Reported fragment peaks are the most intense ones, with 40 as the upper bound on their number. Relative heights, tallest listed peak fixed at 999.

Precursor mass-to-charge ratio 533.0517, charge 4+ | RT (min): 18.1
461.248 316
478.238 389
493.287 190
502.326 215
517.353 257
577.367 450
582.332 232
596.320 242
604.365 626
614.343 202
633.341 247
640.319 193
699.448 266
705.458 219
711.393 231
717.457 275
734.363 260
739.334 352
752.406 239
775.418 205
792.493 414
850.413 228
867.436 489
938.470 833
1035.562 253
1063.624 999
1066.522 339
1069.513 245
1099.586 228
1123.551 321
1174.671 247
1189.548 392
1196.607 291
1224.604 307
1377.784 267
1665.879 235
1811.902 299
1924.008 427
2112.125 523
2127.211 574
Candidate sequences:
* KGFKGAYDAQGTLSKIFKLG 99%
Calculated mass: 2128.1681 Da
Intensity explained: 49%
Bond coverage: 10 of 19
Protein match: Myelin basic protein (Mbp, P02688)
Species: Rattus norvegicus
Precursor neutral mass: 2128.178 Da
Stretches of unproven order: K1-Y7, F17-G20
What each peak is: KIFK internal at 517.353; y5 at 577.367; y6 at 705.458; b7 at 752.406; y7 at 792.493; b8-NH3 at 850.413; b8 at 867.436; b9 at 938.470; y10 at 1063.624; b10 at 1066.522; b11 at 1123.551; y11-NH3 at 1174.671; a12 at 1196.607; b12 at 1224.604; y13 at 1377.784; b16 at 1665.879; b18-NH3 at 1924.008

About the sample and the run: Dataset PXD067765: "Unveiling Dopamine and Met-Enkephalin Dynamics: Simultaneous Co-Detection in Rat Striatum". Sample: Rattus norvegicus. Sample conditions: material: striatal slice releasate; extract: C18 microbead capture. There was no protease digestion in this experiment. Instrument: timsTOF Pro 2.